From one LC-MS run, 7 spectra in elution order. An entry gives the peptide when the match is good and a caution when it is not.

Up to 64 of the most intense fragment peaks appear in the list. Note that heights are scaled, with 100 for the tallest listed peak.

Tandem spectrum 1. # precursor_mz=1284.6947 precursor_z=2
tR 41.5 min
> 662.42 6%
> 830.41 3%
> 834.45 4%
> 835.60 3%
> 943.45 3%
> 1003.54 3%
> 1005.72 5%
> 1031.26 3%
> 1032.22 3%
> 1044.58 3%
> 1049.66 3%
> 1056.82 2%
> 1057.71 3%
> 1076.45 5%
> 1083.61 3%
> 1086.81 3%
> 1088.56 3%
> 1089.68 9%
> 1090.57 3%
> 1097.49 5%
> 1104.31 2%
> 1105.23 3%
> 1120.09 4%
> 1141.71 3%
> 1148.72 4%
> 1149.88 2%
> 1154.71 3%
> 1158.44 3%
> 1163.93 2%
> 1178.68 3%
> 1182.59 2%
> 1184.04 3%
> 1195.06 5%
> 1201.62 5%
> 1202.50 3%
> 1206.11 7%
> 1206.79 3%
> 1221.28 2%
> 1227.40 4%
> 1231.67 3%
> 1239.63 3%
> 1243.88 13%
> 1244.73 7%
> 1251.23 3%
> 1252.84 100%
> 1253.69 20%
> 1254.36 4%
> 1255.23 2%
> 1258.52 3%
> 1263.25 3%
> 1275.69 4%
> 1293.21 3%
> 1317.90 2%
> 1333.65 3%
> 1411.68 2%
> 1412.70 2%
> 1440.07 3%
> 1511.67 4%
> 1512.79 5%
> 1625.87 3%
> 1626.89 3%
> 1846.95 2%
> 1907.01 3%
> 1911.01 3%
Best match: SVTELKGDIITN[+0.9840]TM[+15.9949]TLGDIVFKR
Posterior probability: 0.55
Close rivals: SVTELKGDIITNTM[+15.9949]TLGDIVFKR at M+1 [0.15]
Assignments, assuming the first:
> 662.42 6% = y5
> 830.41 3% = b8
> 834.45 4% = y7
> 835.60 3% = unknown
> 943.45 3% = b9
> 1003.54 3% = unknown
> 1005.72 5% = unknown
> 1031.26 3% = unknown
> 1032.22 3% = unknown
> 1044.58 3% = unknown
> 1049.66 3% = unknown
> 1056.82 2% = unknown
> 1057.71 3% = unknown
> 1076.45 5% = unknown
> 1083.61 3% = unknown
> 1086.81 3% = unknown
> 1088.56 3% = unknown
> 1089.68 9% = unknown
> 1090.57 3% = unknown
> 1097.49 5% = unknown
> 1104.31 2% = unknown
> 1105.23 3% = unknown
> 1120.09 4% = unknown
> 1141.71 3% = unknown
> 1148.72 4% = unknown
> 1149.88 2% = unknown
> 1154.71 3% = unknown
> 1158.44 3% = unknown
> 1163.93 2% = unknown
> 1178.68 3% = y10-NH3
> 1182.59 2% = unknown
> 1184.04 3% = unknown
> 1195.06 5% = unknown
> 1201.62 5% = unknown
> 1202.50 3% = unknown
> 1206.11 7% = unknown
> 1206.79 3% = unknown
> 1221.28 2% = unknown
> 1227.40 4% = unknown
> 1231.67 3% = unknown
> 1239.63 3% = unknown
> 1243.88 13% = unknown
> 1244.73 7% = unknown
> 1251.23 3% = unknown
> 1252.84 100% = unknown
> 1253.69 20% = unknown
> 1254.36 4% = unknown
> 1255.23 2% = unknown
> 1258.52 3% = unknown
> 1263.25 3% = unknown
> 1275.69 4% = prec-H2O^2
> 1293.21 3% = unknown
> 1317.90 2% = unknown
> 1333.65 3% = unknown
> 1411.68 2% = y12
> 1412.70 2% = y12+i
> 1440.07 3% = unknown
> 1511.67 4% = unknown
> 1512.79 5% = y13
> 1625.87 3% = y14
> 1626.89 3% = y14+i
> 1846.95 2% = unknown
> 1907.01 3% = b18
> 1911.01 3% = y17

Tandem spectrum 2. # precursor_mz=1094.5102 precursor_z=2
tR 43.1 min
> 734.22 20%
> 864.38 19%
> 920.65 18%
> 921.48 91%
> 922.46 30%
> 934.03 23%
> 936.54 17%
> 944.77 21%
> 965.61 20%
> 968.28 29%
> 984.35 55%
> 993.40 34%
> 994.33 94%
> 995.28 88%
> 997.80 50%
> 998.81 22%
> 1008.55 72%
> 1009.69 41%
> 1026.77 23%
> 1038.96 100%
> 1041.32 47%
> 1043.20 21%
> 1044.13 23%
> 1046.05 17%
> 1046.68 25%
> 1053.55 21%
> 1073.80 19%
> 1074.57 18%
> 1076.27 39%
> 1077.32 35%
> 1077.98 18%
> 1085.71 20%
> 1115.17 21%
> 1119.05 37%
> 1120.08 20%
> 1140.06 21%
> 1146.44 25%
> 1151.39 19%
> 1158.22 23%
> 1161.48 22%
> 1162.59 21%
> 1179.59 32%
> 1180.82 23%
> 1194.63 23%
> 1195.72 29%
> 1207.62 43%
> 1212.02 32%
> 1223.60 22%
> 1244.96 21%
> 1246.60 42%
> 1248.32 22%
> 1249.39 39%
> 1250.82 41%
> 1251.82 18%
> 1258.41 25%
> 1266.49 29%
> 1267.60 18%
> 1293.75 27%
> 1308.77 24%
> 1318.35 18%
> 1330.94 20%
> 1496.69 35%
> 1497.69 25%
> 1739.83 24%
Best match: NSFVGWSTNWSPYADQSIK at M+1
Posterior probability: 0.90
Close rivals: none close
Matched intensity: 25% | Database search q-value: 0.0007
Assignments:
> 734.22 20% = unknown
> 864.38 19% = unknown
> 920.65 18% = unknown
> 921.48 91% = y8
> 922.46 30% = y8+i
> 934.03 23% = unknown
> 936.54 17% = unknown
> 944.77 21% = unknown
> 965.61 20% = unknown
> 968.28 29% = unknown
> 984.35 55% = unknown
> 993.40 34% = b9
> 994.33 94% = unknown
> 995.28 88% = unknown
> 997.80 50% = unknown
> 998.81 22% = unknown
> 1008.55 72% = y9
> 1009.69 41% = y9+i
> 1026.77 23% = unknown
> 1038.96 100% = unknown
> 1041.32 47% = unknown
> 1043.20 21% = unknown
> 1044.13 23% = unknown
> 1046.05 17% = unknown
> 1046.68 25% = unknown
> 1053.55 21% = unknown
> 1073.80 19% = unknown
> 1074.57 18% = unknown
> 1076.27 39% = unknown
> 1077.32 35% = unknown
> 1077.98 18% = unknown
> 1085.71 20% = unknown
> 1115.17 21% = unknown
> 1119.05 37% = unknown
> 1120.08 20% = unknown
> 1140.06 21% = unknown
> 1146.44 25% = unknown
> 1151.39 19% = unknown
> 1158.22 23% = unknown
> 1161.48 22% = b10-H2O
> 1162.59 21% = unknown
> 1179.59 32% = b10
> 1180.82 23% = unknown
> 1194.63 23% = y10
> 1195.72 29% = unknown
> 1207.62 43% = unknown
> 1212.02 32% = unknown
> 1223.60 22% = unknown
> 1244.96 21% = unknown
> 1246.60 42% = unknown
> 1248.32 22% = unknown
> 1249.39 39% = unknown
> 1250.82 41% = unknown
> 1251.82 18% = unknown
> 1258.41 25% = unknown
> 1266.49 29% = b11
> 1267.60 18% = b11+i
> 1293.75 27% = unknown
> 1308.77 24% = y11
> 1318.35 18% = unknown
> 1330.94 20% = unknown
> 1496.69 35% = y13
> 1497.69 25% = y13+i
> 1739.83 24% = y15

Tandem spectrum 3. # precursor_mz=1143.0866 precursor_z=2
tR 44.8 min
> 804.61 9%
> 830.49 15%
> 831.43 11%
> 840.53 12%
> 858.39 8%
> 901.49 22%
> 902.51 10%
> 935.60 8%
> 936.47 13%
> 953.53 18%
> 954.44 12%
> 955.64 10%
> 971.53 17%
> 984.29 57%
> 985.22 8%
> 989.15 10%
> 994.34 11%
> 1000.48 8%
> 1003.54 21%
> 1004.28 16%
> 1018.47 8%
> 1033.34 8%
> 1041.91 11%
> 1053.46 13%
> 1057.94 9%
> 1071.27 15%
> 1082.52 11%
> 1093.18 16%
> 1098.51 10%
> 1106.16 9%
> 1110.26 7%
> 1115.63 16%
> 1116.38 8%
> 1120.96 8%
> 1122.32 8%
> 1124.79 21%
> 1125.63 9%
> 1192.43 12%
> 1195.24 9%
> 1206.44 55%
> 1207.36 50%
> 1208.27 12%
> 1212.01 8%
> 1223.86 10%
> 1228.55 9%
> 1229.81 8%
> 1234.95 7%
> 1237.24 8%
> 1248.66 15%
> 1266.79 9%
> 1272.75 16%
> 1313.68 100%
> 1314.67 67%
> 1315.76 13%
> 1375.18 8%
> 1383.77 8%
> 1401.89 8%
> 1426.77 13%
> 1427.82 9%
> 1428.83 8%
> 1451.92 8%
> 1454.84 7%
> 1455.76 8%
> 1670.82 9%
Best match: TTLINADELPTDVAGGEALLDR at M+1
Posterior probability: 0.90
Close rivals: none close
Matched intensity: 35% | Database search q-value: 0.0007
Assignments:
> 804.61 9% = unknown
> 830.49 15% = y8
> 831.43 11% = unknown
> 840.53 12% = unknown
> 858.39 8% = b8
> 901.49 22% = y9
> 902.51 10% = y9+i
> 935.60 8% = unknown
> 936.47 13% = unknown
> 953.53 18% = b9-H2O
> 954.44 12% = unknown
> 955.64 10% = unknown
> 971.53 17% = b9
> 984.29 57% = unknown
> 985.22 8% = unknown
> 989.15 10% = unknown
> 994.34 11% = unknown
> 1000.48 8% = y10
> 1003.54 21% = unknown
> 1004.28 16% = unknown
> 1018.47 8% = unknown
> 1033.34 8% = unknown
> 1041.91 11% = unknown
> 1053.46 13% = unknown
> 1057.94 9% = unknown
> 1071.27 15% = unknown
> 1082.52 11% = unknown
> 1093.18 16% = unknown
> 1098.51 10% = y11-NH3
> 1106.16 9% = unknown
> 1110.26 7% = unknown
> 1115.63 16% = y11
> 1116.38 8% = unknown
> 1120.96 8% = unknown
> 1122.32 8% = unknown
> 1124.79 21% = unknown
> 1125.63 9% = unknown
> 1192.43 12% = unknown
> 1195.24 9% = unknown
> 1206.44 55% = unknown
> 1207.36 50% = unknown
> 1208.27 12% = unknown
> 1212.01 8% = unknown
> 1223.86 10% = unknown
> 1228.55 9% = unknown
> 1229.81 8% = unknown
> 1234.95 7% = unknown
> 1237.24 8% = unknown
> 1248.66 15% = unknown
> 1266.79 9% = unknown
> 1272.75 16% = unknown
> 1313.68 100% = y13
> 1314.67 67% = y13+i
> 1315.76 13% = unknown
> 1375.18 8% = unknown
> 1383.77 8% = b13
> 1401.89 8% = unknown
> 1426.77 13% = y14
> 1427.82 9% = y14+i
> 1428.83 8% = unknown
> 1451.92 8% = unknown
> 1454.84 7% = b14
> 1455.76 8% = b14+i
> 1670.82 9% = y16

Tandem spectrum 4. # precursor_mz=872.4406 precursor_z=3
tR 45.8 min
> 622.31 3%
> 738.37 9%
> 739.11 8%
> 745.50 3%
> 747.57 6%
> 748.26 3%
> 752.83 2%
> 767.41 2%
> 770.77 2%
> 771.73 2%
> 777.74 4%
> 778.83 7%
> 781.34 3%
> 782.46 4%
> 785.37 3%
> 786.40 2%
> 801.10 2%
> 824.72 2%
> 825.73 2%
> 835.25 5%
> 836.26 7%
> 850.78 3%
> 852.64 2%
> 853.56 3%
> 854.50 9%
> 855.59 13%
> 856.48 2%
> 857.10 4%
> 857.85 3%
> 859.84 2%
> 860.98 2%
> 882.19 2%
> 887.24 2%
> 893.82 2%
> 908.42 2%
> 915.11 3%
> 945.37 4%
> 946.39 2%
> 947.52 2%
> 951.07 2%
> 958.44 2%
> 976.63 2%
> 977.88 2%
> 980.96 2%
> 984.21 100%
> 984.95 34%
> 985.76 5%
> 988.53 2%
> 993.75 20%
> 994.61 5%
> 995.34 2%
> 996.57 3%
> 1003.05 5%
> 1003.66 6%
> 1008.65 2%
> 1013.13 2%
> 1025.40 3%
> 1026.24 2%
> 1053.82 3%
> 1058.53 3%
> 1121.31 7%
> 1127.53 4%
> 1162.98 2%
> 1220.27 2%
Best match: VLFKPGTTQIEELVLC[+57.0215]YGGM[+15.9949]ADR at M+2
Posterior probability: 0.75
Close rivals: none close
Assignments:
> 622.31 3% = y6
> 738.37 9% = unknown
> 739.11 8% = unknown
> 745.50 3% = unknown
> 747.57 6% = unknown
> 748.26 3% = unknown
> 752.83 2% = unknown
> 767.41 2% = unknown
> 770.77 2% = unknown
> 771.73 2% = unknown
> 777.74 4% = unknown
> 778.83 7% = unknown
> 781.34 3% = unknown
> 782.46 4% = unknown
> 785.37 3% = y7
> 786.40 2% = y7+i
> 801.10 2% = unknown
> 824.72 2% = unknown
> 825.73 2% = unknown
> 835.25 5% = unknown
> 836.26 7% = unknown
> 850.78 3% = unknown
> 852.64 2% = unknown
> 853.56 3% = unknown
> 854.50 9% = unknown
> 855.59 13% = unknown
> 856.48 2% = unknown
> 857.10 4% = unknown
> 857.85 3% = unknown
> 859.84 2% = unknown
> 860.98 2% = unknown
> 882.19 2% = unknown
> 887.24 2% = unknown
> 893.82 2% = unknown
> 908.42 2% = unknown
> 915.11 3% = unknown
> 945.37 4% = y8
> 946.39 2% = y8+i
> 947.52 2% = unknown
> 951.07 2% = unknown
> 958.44 2% = unknown
> 976.63 2% = unknown
> 977.88 2% = unknown
> 980.96 2% = unknown
> 984.21 100% = unknown
> 984.95 34% = unknown
> 985.76 5% = unknown
> 988.53 2% = unknown
> 993.75 20% = unknown
> 994.61 5% = unknown
> 995.34 2% = unknown
> 996.57 3% = unknown
> 1003.05 5% = unknown
> 1003.66 6% = unknown
> 1008.65 2% = unknown
> 1013.13 2% = unknown
> 1025.40 3% = unknown
> 1026.24 2% = unknown
> 1053.82 3% = unknown
> 1058.53 3% = y9
> 1121.31 7% = unknown
> 1127.53 4% = unknown
> 1162.98 2% = unknown
> 1220.27 2% = unknown

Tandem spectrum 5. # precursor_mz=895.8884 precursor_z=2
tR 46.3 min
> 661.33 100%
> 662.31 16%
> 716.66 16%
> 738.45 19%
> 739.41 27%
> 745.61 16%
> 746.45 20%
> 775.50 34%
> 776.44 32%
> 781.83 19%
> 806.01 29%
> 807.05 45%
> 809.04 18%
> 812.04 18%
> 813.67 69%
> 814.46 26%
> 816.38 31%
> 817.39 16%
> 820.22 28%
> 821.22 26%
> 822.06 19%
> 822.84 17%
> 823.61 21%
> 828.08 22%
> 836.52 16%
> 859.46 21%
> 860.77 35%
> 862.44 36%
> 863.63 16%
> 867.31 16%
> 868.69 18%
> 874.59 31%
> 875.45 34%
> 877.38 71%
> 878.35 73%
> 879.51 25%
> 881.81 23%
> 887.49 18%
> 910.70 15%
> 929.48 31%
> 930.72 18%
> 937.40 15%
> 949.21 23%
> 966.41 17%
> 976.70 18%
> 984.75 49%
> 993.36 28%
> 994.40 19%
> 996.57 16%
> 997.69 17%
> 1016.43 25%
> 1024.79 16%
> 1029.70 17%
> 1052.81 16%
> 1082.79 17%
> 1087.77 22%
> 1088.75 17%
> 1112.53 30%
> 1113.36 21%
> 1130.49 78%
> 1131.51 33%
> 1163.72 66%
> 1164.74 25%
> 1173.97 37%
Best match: FFDSFGDLSNP[+15.9949]GAVMGN
Posterior probability: 0.30
Close rivals: FFDSFGDLSNPGAVM[+15.9949]GN [0.15]
Assignments, assuming the first:
> 661.33 100% = y7
> 662.31 16% = y7+i
> 716.66 16% = unknown
> 738.45 19% = unknown
> 739.41 27% = unknown
> 745.61 16% = unknown
> 746.45 20% = unknown
> 775.50 34% = y8
> 776.44 32% = unknown
> 781.83 19% = unknown
> 806.01 29% = unknown
> 807.05 45% = unknown
> 809.04 18% = unknown
> 812.04 18% = unknown
> 813.67 69% = unknown
> 814.46 26% = unknown
> 816.38 31% = b7
> 817.39 16% = b7+i
> 820.22 28% = unknown
> 821.22 26% = unknown
> 822.06 19% = unknown
> 822.84 17% = unknown
> 823.61 21% = unknown
> 828.08 22% = unknown
> 836.52 16% = unknown
> 859.46 21% = unknown
> 860.77 35% = unknown
> 862.44 36% = y9
> 863.63 16% = y9+i
> 867.31 16% = unknown
> 868.69 18% = unknown
> 874.59 31% = unknown
> 875.45 34% = unknown
> 877.38 71% = unknown
> 878.35 73% = unknown
> 879.51 25% = unknown
> 881.81 23% = unknown
> 887.49 18% = unknown
> 910.70 15% = unknown
> 929.48 31% = b8
> 930.72 18% = unknown
> 937.40 15% = unknown
> 949.21 23% = unknown
> 966.41 17% = unknown
> 976.70 18% = unknown
> 984.75 49% = unknown
> 993.36 28% = unknown
> 994.40 19% = unknown
> 996.57 16% = unknown
> 997.69 17% = unknown
> 1016.43 25% = b9
> 1024.79 16% = unknown
> 1029.70 17% = unknown
> 1052.81 16% = unknown
> 1082.79 17% = unknown
> 1087.77 22% = unknown
> 1088.75 17% = unknown
> 1112.53 30% = b10-H2O
> 1113.36 21% = b10-H2O+i
> 1130.49 78% = b10
> 1131.51 33% = b10+i
> 1163.72 66% = unknown
> 1164.74 25% = unknown
> 1173.97 37% = unknown

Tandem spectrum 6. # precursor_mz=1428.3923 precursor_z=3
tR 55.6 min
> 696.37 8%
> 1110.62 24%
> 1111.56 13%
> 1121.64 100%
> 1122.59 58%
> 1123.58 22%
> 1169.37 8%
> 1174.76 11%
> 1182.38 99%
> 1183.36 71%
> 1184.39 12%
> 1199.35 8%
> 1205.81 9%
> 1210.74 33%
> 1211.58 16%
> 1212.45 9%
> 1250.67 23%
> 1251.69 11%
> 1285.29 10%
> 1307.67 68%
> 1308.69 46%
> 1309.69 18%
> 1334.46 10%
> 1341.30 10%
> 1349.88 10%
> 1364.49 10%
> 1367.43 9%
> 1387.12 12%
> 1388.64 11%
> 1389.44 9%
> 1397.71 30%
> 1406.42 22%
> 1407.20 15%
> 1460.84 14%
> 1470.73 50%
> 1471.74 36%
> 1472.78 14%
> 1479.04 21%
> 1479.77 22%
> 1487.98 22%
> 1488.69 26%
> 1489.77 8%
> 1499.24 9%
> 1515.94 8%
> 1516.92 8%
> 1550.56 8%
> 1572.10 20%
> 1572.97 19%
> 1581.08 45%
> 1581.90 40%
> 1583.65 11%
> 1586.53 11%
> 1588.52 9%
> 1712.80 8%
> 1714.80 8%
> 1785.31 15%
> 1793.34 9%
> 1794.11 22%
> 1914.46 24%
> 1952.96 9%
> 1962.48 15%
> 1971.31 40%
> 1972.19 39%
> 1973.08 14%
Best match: TTEIIHSTLNPTWDQTIIFDEIEIYGEPQTVLQNPPK at M+2
Posterior probability: 0.80
Close rivals: TTEIIHSTLN[+0.9840]PTWDQTIIFDEIEIYGEPQTVLQNPPK at M+1 [0.05]
Assignments, assuming the first:
> 696.37 8% = y6
> 1110.62 24% = b10
> 1111.56 13% = b10+i
> 1121.64 100% = y10
> 1122.59 58% = y10+i
> 1123.58 22% = unknown
> 1169.37 8% = unknown
> 1174.76 11% = unknown
> 1182.38 99% = unknown
> 1183.36 71% = unknown
> 1184.39 12% = unknown
> 1199.35 8% = unknown
> 1205.81 9% = unknown
> 1210.74 33% = unknown
> 1211.58 16% = unknown
> 1212.45 9% = unknown
> 1250.67 23% = y11
> 1251.69 11% = y11+i
> 1285.29 10% = b22^2
> 1307.67 68% = y12
> 1308.69 46% = unknown
> 1309.69 18% = unknown
> 1334.46 10% = unknown
> 1341.30 10% = unknown
> 1349.88 10% = b23^2
> 1364.49 10% = unknown
> 1367.43 9% = unknown
> 1387.12 12% = unknown
> 1388.64 11% = unknown
> 1389.44 9% = unknown
> 1397.71 30% = unknown
> 1406.42 22% = b24^2
> 1407.20 15% = unknown
> 1460.84 14% = unknown
> 1470.73 50% = y13
> 1471.74 36% = y13+i
> 1472.78 14% = unknown
> 1479.04 21% = unknown
> 1479.77 22% = unknown
> 1487.98 22% = b25^2
> 1488.69 26% = unknown
> 1489.77 8% = unknown
> 1499.24 9% = unknown
> 1515.94 8% = unknown
> 1516.92 8% = unknown
> 1550.56 8% = unknown
> 1572.10 20% = unknown
> 1572.97 19% = unknown
> 1581.08 45% = b27^2
> 1581.90 40% = unknown
> 1583.65 11% = unknown
> 1586.53 11% = y27^2
> 1588.52 9% = unknown
> 1712.80 8% = y15
> 1714.80 8% = unknown
> 1785.31 15% = unknown
> 1793.34 9% = b31^2
> 1794.11 22% = y31^2
> 1914.46 24% = unknown
> 1952.96 9% = unknown
> 1962.48 15% = unknown
> 1971.31 40% = b34^2
> 1972.19 39% = unknown
> 1973.08 14% = unknown

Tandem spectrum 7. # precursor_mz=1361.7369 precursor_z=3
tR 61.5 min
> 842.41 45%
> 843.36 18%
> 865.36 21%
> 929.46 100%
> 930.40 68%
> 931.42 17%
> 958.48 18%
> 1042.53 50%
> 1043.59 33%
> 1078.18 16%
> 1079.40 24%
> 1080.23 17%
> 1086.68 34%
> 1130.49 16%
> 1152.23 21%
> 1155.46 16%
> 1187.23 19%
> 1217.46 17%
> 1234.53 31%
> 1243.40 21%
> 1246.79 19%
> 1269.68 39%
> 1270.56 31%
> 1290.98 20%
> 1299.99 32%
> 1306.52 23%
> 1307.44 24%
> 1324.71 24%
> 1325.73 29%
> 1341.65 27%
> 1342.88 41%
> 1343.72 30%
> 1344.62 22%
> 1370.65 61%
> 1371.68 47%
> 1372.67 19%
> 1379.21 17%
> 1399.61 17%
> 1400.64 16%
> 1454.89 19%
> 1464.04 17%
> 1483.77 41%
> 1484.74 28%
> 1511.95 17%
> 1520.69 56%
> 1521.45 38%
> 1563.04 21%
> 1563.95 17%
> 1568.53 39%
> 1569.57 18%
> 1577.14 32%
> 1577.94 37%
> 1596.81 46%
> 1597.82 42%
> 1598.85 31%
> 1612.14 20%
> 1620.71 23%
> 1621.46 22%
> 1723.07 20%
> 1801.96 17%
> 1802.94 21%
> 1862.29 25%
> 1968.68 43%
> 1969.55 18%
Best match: IVYKPVSVAGPTLETFVGAN[+0.9840]INTILITNLLSGM[+15.9949]DYNVK at M+1
Posterior probability: 0.45
Close rivals: IVYKPVSVAGPTLETFVGANIN[+0.9840]TILITNLLSGM[+15.9949]DYNVK at M+1 [0.30]; IVYKPVSVAGPTLETFVGANINTILITNLLSGM[+15.9949]DYNVK at M+2 [0.15]
Assignments, assuming the first:
> 842.41 45% = y7
> 843.36 18% = y7+i
> 865.36 21% = unknown
> 929.46 100% = y8
> 930.40 68% = y8+i
> 931.42 17% = unknown
> 958.48 18% = unknown
> 1042.53 50% = y9
> 1043.59 33% = y9+i
> 1078.18 16% = unknown
> 1079.40 24% = unknown
> 1080.23 17% = unknown
> 1086.68 34% = unknown
> 1130.49 16% = unknown
> 1152.23 21% = unknown
> 1155.46 16% = y10
> 1187.23 19% = b23^2
> 1217.46 17% = unknown
> 1234.53 31% = unknown
> 1243.40 21% = unknown
> 1246.79 19% = unknown
> 1269.68 39% = y11
> 1270.56 31% = y11+i
> 1290.98 20% = unknown
> 1299.99 32% = unknown
> 1306.52 23% = unknown
> 1307.44 24% = unknown
> 1324.71 24% = unknown
> 1325.73 29% = b13
> 1341.65 27% = unknown
> 1342.88 41% = unknown
> 1343.72 30% = unknown
> 1344.62 22% = unknown
> 1370.65 61% = y12
> 1371.68 47% = y12+i
> 1372.67 19% = unknown
> 1379.21 17% = y25^2
> 1399.61 17% = unknown
> 1400.64 16% = unknown
> 1454.89 19% = b14
> 1464.04 17% = unknown
> 1483.77 41% = y13
> 1484.74 28% = y13+i
> 1511.95 17% = b29-H2O^2
> 1520.69 56% = b29^2
> 1521.45 38% = unknown
> 1563.04 21% = unknown
> 1563.95 17% = unknown
> 1568.53 39% = b30-H2O^2
> 1569.57 18% = unknown
> 1577.14 32% = unknown
> 1577.94 37% = unknown
> 1596.81 46% = y14
> 1597.82 42% = y14+i
> 1598.85 31% = unknown
> 1612.14 20% = b31-H2O^2
> 1620.71 23% = unknown
> 1621.46 22% = unknown
> 1723.07 20% = b33^2
> 1801.96 17% = b17
> 1802.94 21% = b17+i
> 1862.29 25% = b35^2
> 1968.68 43% = b37^2
> 1969.55 18% = unknown

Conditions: Material from Equus caballus was analysed. The study characterizes oxytocinase (LNPEP) and oxytocin (OXT) in mares across reproductive states and tissues. For LC-MS/MS, SDS-PAGE gel bands at the expected molecular weights of LNPEP (about 115-150 kDa) and OXT (about 10-17 kDa) were excised from equine tissue extracts to confirm protein identity. The digestion used trypsin. Measured on Orbitrap Fusion. Low-resolution MS/MS; allow 0.5 m/z on fragment masses.